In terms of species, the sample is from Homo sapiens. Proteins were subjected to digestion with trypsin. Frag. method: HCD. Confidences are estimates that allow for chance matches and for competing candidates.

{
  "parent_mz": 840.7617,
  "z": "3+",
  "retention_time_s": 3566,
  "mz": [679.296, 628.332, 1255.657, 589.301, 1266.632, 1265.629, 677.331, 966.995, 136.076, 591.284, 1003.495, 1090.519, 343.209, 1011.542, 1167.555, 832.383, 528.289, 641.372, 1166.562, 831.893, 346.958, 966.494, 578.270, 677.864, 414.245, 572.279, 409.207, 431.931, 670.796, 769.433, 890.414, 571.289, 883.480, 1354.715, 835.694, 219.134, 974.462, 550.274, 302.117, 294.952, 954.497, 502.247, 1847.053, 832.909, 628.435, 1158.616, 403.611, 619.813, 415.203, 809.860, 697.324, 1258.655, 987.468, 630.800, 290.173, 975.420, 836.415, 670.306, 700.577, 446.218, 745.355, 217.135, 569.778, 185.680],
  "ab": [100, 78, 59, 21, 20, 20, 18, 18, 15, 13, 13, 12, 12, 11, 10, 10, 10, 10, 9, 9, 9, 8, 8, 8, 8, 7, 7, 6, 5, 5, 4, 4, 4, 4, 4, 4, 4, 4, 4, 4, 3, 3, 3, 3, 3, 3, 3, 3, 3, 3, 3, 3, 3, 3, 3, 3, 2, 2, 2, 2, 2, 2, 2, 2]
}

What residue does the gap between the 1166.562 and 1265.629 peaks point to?
That is a gap of 99.067, so it matches valine (V) (residue mass 99.068).

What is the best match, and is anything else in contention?
QSPLYPGM[+15.9949]LYVPFGANQLNAPAR
ID confidence: secure

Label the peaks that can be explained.
| m/z | ion |
|---|---|
| 136.08 | Y immonium |
| 302.12 | internal PGM[+15.9949] |
| 343.21 | y3 |
| 409.21 | b4-NH3 |
| 414.25 | y4 |
| 415.20 | internal PGM[+15.9949]L |
| 528.29 | y5 |
| 571.29 | b5-H2O |
| 572.28 | b5-NH3 |
| 578.27 | internal PGM[+15.9949]LY |
| 589.30 | b5 |
| 619.81 | y12-NH3++ |
| 628.33 | y12++ |
| 641.37 | y6 |
| 677.33 | internal PGM[+15.9949]LYV |
| 677.86 | y13++ |
| 769.43 | y7 |
| 883.48 | y8 |
| 890.41 | b8 |
| 954.50 | y9 |
| 966.49 | y18++ |
| 967.00 | y18++ 13C |
| 1003.50 | b9 |
| 1011.54 | y10 |
| 1158.62 | y11 |
| 1166.56 | b10 |
| 1255.66 | y12 |
| 1265.63 | b11 |
| 1266.63 | b11 13C |
| 1354.72 | y13 |

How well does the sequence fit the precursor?
Calculated m/z: 840.7616; error: +0.1 ppm.

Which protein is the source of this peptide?
Ameloblastin (AMBN, Q9NP70), residues 234 to 256.

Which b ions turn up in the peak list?
b5, b8, b9, b10 and b11.

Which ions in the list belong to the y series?
y3, y4, y5, y6, y7, y8, y9, y10, y11, y12, y13 and y18.